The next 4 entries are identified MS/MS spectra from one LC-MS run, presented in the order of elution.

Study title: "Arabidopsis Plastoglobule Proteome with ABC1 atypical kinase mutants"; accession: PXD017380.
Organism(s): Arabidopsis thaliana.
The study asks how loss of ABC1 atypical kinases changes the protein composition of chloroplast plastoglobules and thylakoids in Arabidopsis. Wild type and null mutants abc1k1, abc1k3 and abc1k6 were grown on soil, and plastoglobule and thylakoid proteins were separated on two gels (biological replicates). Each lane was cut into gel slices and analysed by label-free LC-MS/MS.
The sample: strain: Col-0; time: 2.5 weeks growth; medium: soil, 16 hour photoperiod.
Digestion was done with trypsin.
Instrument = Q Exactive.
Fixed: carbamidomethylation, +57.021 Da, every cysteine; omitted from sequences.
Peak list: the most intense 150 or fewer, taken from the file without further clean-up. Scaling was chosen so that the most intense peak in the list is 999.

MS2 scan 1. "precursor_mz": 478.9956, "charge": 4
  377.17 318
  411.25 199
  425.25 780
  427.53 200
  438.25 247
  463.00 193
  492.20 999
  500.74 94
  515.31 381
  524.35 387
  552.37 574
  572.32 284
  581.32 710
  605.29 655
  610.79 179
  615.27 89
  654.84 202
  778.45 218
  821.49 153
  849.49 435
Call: RKPGLPEAPTNM[Oxidation]LDDSR
Match confidence: 0.90
Formula: C79H133N25O28S
Matched intensity: 81%
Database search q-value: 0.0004
Measured neutral mass: 1911.953 Da
Marked peaks: y3 = 377.17 | y4 = 492.20 | y5 = 605.29 | b5 = 552.37 | b7 = 778.45 | b8 = 849.49 | b8++ = 425.25 | b11++ = 581.32 | b12++ = 654.84 | b10-H2O++ = 515.31 | b11-H2O++ = 572.32 | a8 = 821.49 | precursor-CH4SO++++ = 463.00

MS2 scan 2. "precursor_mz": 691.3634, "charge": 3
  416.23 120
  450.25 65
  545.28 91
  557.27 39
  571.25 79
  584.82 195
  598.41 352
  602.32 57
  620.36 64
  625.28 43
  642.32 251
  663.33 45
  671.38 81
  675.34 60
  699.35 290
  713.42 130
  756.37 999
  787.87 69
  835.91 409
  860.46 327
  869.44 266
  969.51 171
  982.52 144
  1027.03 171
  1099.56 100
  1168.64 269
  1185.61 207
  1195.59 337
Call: AKIDPSTFLETLGGPESPGR
Match confidence: 0.90
Formula: C91H146N24O31
Matched intensity: 57%
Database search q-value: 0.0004
Measured neutral mass: 2071.068 Da
Marked peaks: y4 = 416.23 | y5 = 545.28 | y6 = 642.32 | y7 = 699.35 | y8 = 756.37 | y9 = 869.44 | y11 = 1099.56 | b8 = 860.46 | b11++ = 602.32 | y12-NH3 = 1195.59 | b11-H2O = 1185.61 | internal-PSTFLE = 675.34

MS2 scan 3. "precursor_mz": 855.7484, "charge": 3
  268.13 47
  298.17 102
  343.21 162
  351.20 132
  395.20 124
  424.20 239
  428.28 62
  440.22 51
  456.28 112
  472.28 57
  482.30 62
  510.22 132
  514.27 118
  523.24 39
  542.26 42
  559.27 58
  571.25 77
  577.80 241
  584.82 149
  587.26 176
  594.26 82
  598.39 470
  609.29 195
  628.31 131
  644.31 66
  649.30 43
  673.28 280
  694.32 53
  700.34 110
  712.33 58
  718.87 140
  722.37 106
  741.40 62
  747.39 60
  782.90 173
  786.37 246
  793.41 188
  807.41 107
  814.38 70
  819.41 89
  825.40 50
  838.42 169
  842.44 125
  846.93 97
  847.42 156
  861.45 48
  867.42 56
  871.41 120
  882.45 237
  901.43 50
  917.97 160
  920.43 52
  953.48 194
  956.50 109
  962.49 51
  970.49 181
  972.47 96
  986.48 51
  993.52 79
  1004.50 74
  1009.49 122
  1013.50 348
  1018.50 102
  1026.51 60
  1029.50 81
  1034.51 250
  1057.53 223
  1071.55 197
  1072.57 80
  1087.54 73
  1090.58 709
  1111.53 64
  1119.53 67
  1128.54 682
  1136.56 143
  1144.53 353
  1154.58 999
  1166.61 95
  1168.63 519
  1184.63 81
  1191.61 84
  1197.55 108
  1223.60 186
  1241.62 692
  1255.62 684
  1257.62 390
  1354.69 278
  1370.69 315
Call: IYM[Oxidation]YLNGPGGDLTPSLAIYDTM[Oxidation]K
Match confidence: 0.99
Formula: C115H177N25O37S2
Matched intensity: 39%
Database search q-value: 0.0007
Measured neutral mass: 2564.223 Da
Marked peaks: y3 = 395.20 | y4 = 510.22 | y5 = 673.28 | y6 = 786.37 | y8 = 970.49 | y9 = 1057.53 | y10 = 1154.58 | y10++ = 577.80 | y11 = 1255.62 | y11++ = 628.31 | b3 = 424.20 | b4 = 587.26 | b5 = 700.34 | b6 = 814.38 | b7 = 871.41 | b11 = 1197.55 | y5-CH4SO = 609.29 | y6-CH4SO = 722.37 | y7-CH4SO = 793.41 | y8-NH3 = 953.48 | y10-CH4SO = 1090.58 | y10-H2O = 1136.56 | y17-H2O++ = 867.42 | b7-CH4SO = 807.41 | b10-CH4SO = 1018.50 | internal-PSLAI = 482.30

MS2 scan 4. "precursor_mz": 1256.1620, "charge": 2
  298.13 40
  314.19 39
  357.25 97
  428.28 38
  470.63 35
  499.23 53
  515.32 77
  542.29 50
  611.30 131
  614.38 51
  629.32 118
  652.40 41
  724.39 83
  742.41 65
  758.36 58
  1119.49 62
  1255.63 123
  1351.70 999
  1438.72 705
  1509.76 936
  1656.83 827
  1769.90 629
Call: ILEADSILFASPEYNFSVSAPLK
Match confidence: 0.99
Formula: C117H179N25O36
Matched intensity: 91%
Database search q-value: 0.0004
Measured neutral mass: 2510.309 Da
Marked peaks: y3 = 357.25 | y4 = 428.28 | y5 = 515.32 | y6 = 614.38 | y12 = 1351.70 | y13 = 1438.72 | y14 = 1509.76 | y15 = 1656.83 | y16 = 1769.90 | b5 = 542.29 | b6 = 629.32 | b7 = 742.41 | b6-H2O = 611.30 | b7-H2O = 724.39